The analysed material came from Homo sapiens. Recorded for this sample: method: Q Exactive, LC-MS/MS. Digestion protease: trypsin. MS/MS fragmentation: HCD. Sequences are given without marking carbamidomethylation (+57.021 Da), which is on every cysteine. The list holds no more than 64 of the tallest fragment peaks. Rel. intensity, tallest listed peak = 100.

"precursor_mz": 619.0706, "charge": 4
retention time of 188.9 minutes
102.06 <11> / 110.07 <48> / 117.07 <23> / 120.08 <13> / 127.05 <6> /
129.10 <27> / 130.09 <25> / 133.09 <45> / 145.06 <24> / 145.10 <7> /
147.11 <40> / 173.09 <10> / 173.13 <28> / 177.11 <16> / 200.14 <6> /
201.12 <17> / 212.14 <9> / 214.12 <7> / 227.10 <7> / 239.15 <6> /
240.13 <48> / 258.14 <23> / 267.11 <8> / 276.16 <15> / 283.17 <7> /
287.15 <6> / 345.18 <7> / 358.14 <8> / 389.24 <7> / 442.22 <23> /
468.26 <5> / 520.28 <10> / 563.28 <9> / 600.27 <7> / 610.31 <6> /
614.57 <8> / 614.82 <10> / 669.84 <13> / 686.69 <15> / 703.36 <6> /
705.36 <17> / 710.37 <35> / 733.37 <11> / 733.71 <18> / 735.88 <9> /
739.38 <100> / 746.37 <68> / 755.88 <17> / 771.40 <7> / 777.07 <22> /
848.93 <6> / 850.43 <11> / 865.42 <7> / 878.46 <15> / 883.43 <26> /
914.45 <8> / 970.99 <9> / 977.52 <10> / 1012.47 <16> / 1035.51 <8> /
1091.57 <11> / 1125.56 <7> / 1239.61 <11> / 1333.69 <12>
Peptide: GSLSAMRFLTAVNLEHPEMLEK
Estimated probability: 99%
Alternative assignments: -
Modified residues: none | Formula: C108H177N29O33S2 | Calculated mass: 2472.2505 Da | Precursor mass error: +1.1 ppm | Intensity explained: 81% | Bonds covered: 18 of 21 | From protein: Glutathione S-transferase kappa 1 (GSTK1, Q9Y2Q3) | Protein positions: 95-116 | Protein's organism: Homo sapiens | Order not shown by the fragments: G1-S2, M6-R7, P17-E18
Annotated peaks: 102.06 immonium E; 110.07 immonium H; 117.07 a2; 120.08 immonium F; 127.05 b2-H2O; 129.10 y1-H2O; 130.09 y1-NH3; 145.06 b2; 145.10 internal-TA-CO; 147.11 y1; 173.09 internal-TA; 173.13 internal-SL-CO; 201.12 internal-SL; 214.12 internal-VN; 227.10 internal-PE; 240.13 b3-H2O; 258.14 b3; 267.11 internal-EH; 276.16 y2; 345.18 b4; 358.14 internal-PEM; 389.24 y3; 442.22 y7++; 520.28 y4; 563.28 y9++; 600.27 internal-PEMLE; 614.57 p-H2O++++; 614.82 p-NH3++++; 669.84 y11++; 686.69 y17+++; 703.36 b7; 705.36 y12++; 710.37 y18+++; 733.37 b20+++; 733.71 b20+++ iso1; 739.38 y19+++; 746.37 y6; 755.88 y13++; 777.07 y20+++; 850.43 b8; 865.42 y7-H2O; 883.43 y7; 1012.47 y8; 1125.56 y9; 1239.61 y10